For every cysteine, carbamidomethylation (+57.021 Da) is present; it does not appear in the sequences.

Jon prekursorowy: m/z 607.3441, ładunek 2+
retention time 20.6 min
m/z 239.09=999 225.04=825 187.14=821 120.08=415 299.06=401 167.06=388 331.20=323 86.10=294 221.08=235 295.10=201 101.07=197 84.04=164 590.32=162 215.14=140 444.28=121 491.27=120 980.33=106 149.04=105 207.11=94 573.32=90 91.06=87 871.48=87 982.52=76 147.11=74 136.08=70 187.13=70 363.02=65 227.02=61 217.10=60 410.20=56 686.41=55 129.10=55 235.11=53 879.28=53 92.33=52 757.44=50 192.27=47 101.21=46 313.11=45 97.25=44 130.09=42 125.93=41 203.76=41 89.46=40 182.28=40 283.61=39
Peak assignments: Imm-E-H2O = 84.04, Imm-L/I = 86.10, Imm-Q = 101.07, y1-H2O = 129.10, y1-NH3 = 130.09, y1 = 147.11, a2 = 187.14, b2 = 215.14, y3 = 331.20, y4 = 444.28, y9-H2O^2 = 491.27, y5 = 573.32, y6 = 686.41, y7 = 757.44, y8 = 871.48, y9-NH3 = 982.52
Potential peptides:
#1 TIQNALELPSK - 0.99
Mods: none
Formula: C53H92N14O18
Monoisotopic mass: 1212.6714 Da
Intensity explained: 35%
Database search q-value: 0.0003

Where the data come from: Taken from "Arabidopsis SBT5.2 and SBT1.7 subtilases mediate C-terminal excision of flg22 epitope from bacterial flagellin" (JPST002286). The study sought Arabidopsis apoplastic proteases that cleave bacterial flagellin at the C-terminus of the flg22 epitope. Proteins secreted into submerged culture medium were separated by native two-dimensional electrophoresis, active gel pieces were found with a fluorescence-quenching substrate and identified by in-gel digestion proteomics. Flagellin digests made with medium from wild-type and subtilase mutant plants were compared, and the leaf apoplast proteome was compared with the submerged culture medium proteome. Apoplastic fluid or o-chlorophenol-extracted culture medium proteins (or gel pieces) reduced with TCEP, alkylated, Lys-C/trypsin digested, C18 desalted; flagellin digests extracted without trypsin. Nano-LC C18, Q Exactive DDA, HCD top10. Conditions of this sample: organism: Arabidopsis thaliana; strain: Columbia; material: native 2D gel piece of submerged culture medium; genotype: wild type; medium: B5 liquid medium with 1% sucrose; extract: in-gel Lys-C/trypsin digest. Peptides were produced with trypsin as the protease. Fragment spectra were generated by HCD and measured on Q Exactive.